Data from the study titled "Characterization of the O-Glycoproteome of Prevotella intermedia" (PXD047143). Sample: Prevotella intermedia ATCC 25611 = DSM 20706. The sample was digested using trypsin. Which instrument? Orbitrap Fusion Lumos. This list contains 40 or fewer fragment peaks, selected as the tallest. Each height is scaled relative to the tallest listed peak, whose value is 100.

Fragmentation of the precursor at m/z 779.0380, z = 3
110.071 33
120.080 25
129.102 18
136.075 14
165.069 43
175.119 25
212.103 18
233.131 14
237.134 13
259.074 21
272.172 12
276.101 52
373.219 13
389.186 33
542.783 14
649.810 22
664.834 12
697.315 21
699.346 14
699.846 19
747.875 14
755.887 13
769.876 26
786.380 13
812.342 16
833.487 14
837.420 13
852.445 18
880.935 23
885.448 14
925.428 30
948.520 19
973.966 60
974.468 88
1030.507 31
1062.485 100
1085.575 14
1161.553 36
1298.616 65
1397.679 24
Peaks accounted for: 110.07 [imm H] | 136.08 [imm Y] | 175.12 [y1] | 212.10 [b2-CH4SO] | 237.13 [internal VH] | 259.07 [b2-NH3] | 276.10 [b2] | 389.19 [b3] | 649.81 [y10++] | 697.32 [y5] | 699.35 [y11++] | 699.85 [y11++ isotope] | 755.89 [y12++] | 812.34 [y6] | 837.42 [y13++] | 880.94 [y14++] | 925.43 [y7] | 973.97 [y16++] | 974.47 [y16++ isotope] | 1030.51 [y17++] | 1062.49 [y8] | 1161.55 [y9] | 1298.62 [y10] | 1397.68 [y11]
Call: M(+15.99)QIGESYIVHVHLDEETYR (confidence 99%)
Monoisotopic mass: 2334.0950 Da
Error: -1.2 ppm
Intensity explained: 73%
Bond coverage: 13 of 18
Neutral mass: 2334.092 Da